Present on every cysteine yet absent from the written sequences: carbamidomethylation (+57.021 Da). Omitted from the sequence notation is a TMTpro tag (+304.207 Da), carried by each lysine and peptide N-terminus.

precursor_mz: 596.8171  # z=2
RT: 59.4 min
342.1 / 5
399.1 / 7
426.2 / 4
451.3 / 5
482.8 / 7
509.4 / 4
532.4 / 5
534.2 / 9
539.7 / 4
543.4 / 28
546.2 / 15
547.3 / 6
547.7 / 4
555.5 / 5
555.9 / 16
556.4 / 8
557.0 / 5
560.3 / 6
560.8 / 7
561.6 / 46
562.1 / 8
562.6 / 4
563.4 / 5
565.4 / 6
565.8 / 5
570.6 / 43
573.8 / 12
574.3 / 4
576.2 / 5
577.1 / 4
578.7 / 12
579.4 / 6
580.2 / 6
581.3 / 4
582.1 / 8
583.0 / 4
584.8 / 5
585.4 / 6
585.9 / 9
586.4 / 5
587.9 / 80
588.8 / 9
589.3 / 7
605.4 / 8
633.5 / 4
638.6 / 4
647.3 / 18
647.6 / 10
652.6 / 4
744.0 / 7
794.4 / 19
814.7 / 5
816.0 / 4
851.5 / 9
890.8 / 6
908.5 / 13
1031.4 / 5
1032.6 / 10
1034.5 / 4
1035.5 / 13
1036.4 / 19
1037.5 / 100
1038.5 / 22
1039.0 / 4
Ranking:
  TGAIFGGEH, probability 0.99
Chemical formula: C47[13C]7H82N12[15N]2O16; Calculated mass: 1191.6209 Da; Backbone bonds with an ion: 6 of 8; Observed mass: 1191.620 Da
Assignments: 342.1 -> y(3), 399.1 -> y(4), 546.2 -> y(5), 534.2 -> b(3), 647.3 -> b(4), 794.4 -> b(5), 851.5 -> b(6), 908.5 -> b(7), 1037.5 -> b(8), 587.9 -> parent-H2O(2+), 547.3 -> y(5) M+1, 1038.5 -> b(8) M+1

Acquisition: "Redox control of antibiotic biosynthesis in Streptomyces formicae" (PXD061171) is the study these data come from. The specimen is from Streptomyces formicae. The sample: material: whole-cell biomass; medium: SFM agar; time: 5 days growth. Digestion enzyme: trypsin. Precursors were fragmented using CID; instrument: Orbitrap Eclipse. MS2 resolution: low (0.5 m/z tolerance).